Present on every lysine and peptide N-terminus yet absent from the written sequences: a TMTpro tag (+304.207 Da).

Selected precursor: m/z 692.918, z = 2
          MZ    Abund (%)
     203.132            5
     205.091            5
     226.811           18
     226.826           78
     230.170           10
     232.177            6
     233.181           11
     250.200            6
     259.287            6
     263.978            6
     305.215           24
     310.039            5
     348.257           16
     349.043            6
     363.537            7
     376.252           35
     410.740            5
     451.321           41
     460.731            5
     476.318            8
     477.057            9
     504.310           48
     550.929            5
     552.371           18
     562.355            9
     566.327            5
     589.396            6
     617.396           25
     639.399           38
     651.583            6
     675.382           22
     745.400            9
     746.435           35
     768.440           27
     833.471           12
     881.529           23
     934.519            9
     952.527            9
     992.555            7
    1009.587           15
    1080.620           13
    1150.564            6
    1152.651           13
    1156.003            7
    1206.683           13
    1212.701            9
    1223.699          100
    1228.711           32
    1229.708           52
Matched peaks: [(504.31, "b2"), (451.32, "y1"), (639.40, "y3"), (376.25, "b1"), (746.44, "b4"), (768.44, "y4"), (617.40, "b3"), (305.22, "cleaved tag"), (881.53, "y5"), (552.37, "y2"), (348.26, "a1"), (1009.59, "y6"), (833.47, "b5"), (934.52, "b6"), (476.32, "a2"), (992.56, "y6-NH3"), (589.40, "a3")]
Sequence: AQIESTK
Posterior probability: 99%
Theoretical neutral mass: 1383.8219 Da
Bonds covered: 6 of 6
Observed mass: 1383.821 Da
Order not fixed by the main ion series: none

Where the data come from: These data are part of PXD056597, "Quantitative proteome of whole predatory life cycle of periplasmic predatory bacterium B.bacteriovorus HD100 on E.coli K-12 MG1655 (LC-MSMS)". Biological source: Bdellovibrio bacteriovorus HD100. The sample: strain: HD100 and K-12 MG1655; material: cell pellet; genotype: wild type; medium: Ca/HEPES buffer. Enzymatic digestion was performed using trypsin. The instrument used was Orbitrap Fusion Lumos.